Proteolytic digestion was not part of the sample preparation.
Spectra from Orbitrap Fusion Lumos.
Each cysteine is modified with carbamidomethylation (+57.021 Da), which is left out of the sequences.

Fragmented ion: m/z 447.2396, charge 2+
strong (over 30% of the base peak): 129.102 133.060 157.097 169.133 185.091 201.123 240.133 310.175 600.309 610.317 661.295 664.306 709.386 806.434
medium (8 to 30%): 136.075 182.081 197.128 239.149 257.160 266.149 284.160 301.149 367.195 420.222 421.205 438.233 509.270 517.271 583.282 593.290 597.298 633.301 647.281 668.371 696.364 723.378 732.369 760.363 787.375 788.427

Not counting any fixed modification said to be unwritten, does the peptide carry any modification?
Negative.

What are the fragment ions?
136.075: imm(Y) | 157.097: a2 | 169.133: int PV-CO | 182.081: y1 | 185.091: b2 | 197.128: int PV | 201.123: int VT | 257.160: int QK | 266.149: b3-H2O | 284.160: b3 | 301.149: int TAQ | 310.175: y2 | 367.195: b4-H2O | 420.222: y3-H2O | 421.205: y3-NH3 | 438.233: y3 | 509.270: y4 | 593.290: y5-NH3 | 610.317: y5 | 709.386: y6 | 788.427: y7-H2O | 806.434: y7

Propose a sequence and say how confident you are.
{"SPVTAQKY": 0.99}

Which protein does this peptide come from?
Elongation factor 2 (EEF2, P13639, Homo sapiens), residues 360 to 367.

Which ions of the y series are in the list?
y1, y2, y3, y4, y5, y6 and y7.

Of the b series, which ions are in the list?
b2 and b3.

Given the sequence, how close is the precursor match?
From the calculated m/z, 447.2400, an error of -0.9 ppm follows.